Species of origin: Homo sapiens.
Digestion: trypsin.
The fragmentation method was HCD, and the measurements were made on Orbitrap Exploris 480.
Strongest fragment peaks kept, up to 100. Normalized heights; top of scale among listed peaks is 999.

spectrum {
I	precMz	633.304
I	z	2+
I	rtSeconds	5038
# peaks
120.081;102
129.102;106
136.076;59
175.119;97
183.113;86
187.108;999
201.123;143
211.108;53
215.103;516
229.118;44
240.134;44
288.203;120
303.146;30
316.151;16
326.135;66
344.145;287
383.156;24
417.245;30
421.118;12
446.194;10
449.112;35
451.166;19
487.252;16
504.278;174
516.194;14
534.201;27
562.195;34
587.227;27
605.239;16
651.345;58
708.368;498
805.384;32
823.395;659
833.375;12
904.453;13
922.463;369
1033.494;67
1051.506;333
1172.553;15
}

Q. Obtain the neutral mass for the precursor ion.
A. From (m/z − 1.00728) × 2 we get 1264.593 Da.

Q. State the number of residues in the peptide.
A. 11 residues in total.

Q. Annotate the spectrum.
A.
m/z 120.081: immonium F
m/z 175.119: y(1)
m/z 187.108: a(2)
m/z 201.123: internal-VE-CO
m/z 211.108: internal-VE-H2O
m/z 215.103: b(2)
m/z 229.118: internal-VE
m/z 288.203: y(2)
m/z 316.151: a(3)
m/z 326.135: b(3)-H2O
m/z 344.145: b(3)
m/z 417.245: y(3)
m/z 487.252: y(4)-NH3
m/z 504.278: y(4)
m/z 651.345: y(5)
m/z 708.368: y(6)
m/z 805.384: y(7)-H2O
m/z 823.395: y(7)
m/z 904.453: y(8)-H2O
m/z 922.463: y(8)
m/z 1033.494: y(9)-H2O
m/z 1051.506: y(9)

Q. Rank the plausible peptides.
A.
  DVEVDGFSELR 0.99

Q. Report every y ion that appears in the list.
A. y1, y2, y3, y4, y5, y6, y7, y8 and y9.

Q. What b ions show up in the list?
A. b2 and b3.

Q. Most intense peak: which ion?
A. The identity of the m/z 187.108 peak is a(2): the first 2 residues (DV), charge 1+, minus CO.

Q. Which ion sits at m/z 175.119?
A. At m/z 175.119 the ion is y(1), which denotes the last residue (R), charge 1+.